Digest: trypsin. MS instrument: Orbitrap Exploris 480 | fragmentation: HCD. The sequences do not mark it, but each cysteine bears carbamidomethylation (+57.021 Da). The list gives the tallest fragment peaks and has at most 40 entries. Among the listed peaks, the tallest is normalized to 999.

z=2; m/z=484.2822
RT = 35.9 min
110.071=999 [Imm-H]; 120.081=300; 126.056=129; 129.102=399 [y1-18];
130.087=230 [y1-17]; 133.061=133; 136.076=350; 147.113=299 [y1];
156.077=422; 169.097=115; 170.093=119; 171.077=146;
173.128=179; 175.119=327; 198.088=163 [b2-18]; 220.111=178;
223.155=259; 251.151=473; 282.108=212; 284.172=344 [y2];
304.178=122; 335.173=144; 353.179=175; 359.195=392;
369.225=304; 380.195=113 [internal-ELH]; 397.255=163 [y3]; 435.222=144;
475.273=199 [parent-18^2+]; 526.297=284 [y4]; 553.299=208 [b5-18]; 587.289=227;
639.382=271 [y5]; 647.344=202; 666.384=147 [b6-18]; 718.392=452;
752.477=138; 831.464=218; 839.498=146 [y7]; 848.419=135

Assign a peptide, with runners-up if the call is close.
QSLLELHK (very high, 99%)

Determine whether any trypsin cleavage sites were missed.
Zero.